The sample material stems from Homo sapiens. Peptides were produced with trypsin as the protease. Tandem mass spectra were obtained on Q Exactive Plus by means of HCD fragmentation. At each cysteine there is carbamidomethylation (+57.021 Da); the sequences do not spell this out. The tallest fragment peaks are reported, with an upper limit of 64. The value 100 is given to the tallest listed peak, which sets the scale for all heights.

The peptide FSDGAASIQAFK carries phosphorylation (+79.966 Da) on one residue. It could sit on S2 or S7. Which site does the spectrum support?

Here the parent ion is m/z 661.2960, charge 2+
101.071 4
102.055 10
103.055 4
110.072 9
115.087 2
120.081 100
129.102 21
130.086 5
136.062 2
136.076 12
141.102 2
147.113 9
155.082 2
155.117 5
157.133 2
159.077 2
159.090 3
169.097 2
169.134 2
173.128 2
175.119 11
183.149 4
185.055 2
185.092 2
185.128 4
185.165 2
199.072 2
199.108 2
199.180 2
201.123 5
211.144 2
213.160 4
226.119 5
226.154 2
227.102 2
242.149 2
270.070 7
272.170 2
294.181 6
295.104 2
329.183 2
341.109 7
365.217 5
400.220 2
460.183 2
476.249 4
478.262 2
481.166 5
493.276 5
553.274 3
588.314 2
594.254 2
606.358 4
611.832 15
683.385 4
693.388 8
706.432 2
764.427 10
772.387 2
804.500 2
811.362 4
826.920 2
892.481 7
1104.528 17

The answer is S2, corresponding to FS[Phospho]DGAASIQAFK. Supporting ion data: y6 at 693.388, y7 at 764.427 and y9 at 892.481. Fit: S2, not S7.

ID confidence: very strong, 99%
Marked peaks:
immonium Q: 101.07
immonium F: 120.08
y1-H2O: 129.10
y1-NH3: 130.09
y1: 147.11
int(AS): 159.08
int(SI-CO): 173.13
int(SI): 201.12
int(IQ): 242.15
y2: 294.18
int(SIQ): 329.18
y3: 365.22
int(ASIQ): 400.22
b5-H3PO4: 460.18
y4-NH3: 476.25
y4: 493.28
y5: 606.36
y6: 693.39
y7: 764.43
y9: 892.48